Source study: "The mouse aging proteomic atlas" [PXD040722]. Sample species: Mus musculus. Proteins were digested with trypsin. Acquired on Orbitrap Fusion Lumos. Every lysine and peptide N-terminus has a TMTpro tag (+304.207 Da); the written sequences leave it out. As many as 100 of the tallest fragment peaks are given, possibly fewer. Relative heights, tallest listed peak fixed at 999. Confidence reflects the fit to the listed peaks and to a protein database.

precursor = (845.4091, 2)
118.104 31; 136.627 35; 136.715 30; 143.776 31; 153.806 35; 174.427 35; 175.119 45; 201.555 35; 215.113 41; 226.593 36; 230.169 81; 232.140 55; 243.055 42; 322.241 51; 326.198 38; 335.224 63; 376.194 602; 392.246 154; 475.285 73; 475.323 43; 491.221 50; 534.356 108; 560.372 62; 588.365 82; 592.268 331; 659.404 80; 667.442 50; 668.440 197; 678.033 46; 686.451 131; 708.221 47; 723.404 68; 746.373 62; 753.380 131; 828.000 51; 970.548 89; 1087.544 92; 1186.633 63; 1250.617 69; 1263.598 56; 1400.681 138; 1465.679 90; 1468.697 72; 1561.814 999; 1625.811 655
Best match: SM[+15.9949]IALM[+15.9949]DTDGSGR (99%)
Formula: C61[13C]7H117N17[15N]2O26S2
Theoretical neutral mass: 1688.8034 Da
Mass error: +0.1 ppm
Intensity explained: 32%
Bond coverage: 7 of 12
From protein: Calpain-3 (Capn3, Q64691)
Residues: 699-711
Protein's organism: Mus musculus
Measured neutral mass: 1688.804 Da
Fragment annotation: y4+ = 376.194, y6+ = 592.268, b1+ = 392.246, y11-CH4SO+ = 1087.544, b3-CH4SO+ = 588.365, b4-CH4SO+ = 659.404, b2-CH4SO+ = 475.285, b9-CH4SO+ = 1250.617, b4+ = 723.404, y2+ = 232.140, y5+ = 491.221, y1+ = 175.119, y2-NH3+ = 215.113